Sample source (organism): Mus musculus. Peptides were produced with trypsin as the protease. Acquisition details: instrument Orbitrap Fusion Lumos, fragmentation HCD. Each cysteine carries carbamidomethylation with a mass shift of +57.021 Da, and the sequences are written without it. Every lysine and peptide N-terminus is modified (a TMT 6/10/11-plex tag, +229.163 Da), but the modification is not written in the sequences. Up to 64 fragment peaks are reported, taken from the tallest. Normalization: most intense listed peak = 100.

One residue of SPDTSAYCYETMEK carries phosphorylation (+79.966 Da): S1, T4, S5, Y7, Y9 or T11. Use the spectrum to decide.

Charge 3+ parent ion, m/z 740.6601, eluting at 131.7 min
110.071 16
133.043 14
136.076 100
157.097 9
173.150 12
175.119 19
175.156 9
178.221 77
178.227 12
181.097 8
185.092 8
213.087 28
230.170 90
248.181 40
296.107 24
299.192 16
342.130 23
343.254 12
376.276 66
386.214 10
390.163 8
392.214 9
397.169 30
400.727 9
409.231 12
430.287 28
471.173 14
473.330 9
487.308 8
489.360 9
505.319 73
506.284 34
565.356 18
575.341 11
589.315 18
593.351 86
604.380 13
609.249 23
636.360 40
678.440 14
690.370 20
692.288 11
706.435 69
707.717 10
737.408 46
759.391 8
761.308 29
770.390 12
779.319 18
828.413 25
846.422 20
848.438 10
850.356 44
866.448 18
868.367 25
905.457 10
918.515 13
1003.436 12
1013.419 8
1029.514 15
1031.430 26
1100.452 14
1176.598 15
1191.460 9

Agreement with b1 at 397.169 and b3 at 609.249 is found for S1 but not for T4. A fit to b1 at 397.169 and b3 at 609.249 is obtained with S1 and not with S5. The observation of b1 at 397.169, b3 at 609.249 and b6 at 868.367 is consistent with S1 and inconsistent with Y7. S1 is the site: S(ph)PDTSAYCYETMEK.

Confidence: confident
Explained peaks:
- 136.08: Y immonium
- 230.17: tag ion
- 505.32: y2
- 376.28: y1
- 737.41: y4
- 850.36: b6-H2O
- 636.36: y3
- 397.17: b1
- 1031.43: b7
- 868.37: b6
- 609.25: b3
- 779.32: b5-H2O
- 866.45: y5
- 1029.51: y6
- 133.04: C(cam) immonium
- 1003.44: a7
- 770.39: b6-H3PO4
- 692.29: b4-H2O
- 848.44: y5-H2O
- 1191.46: b8
- 1013.42: b7-H2O
- 487.31: y2-H2O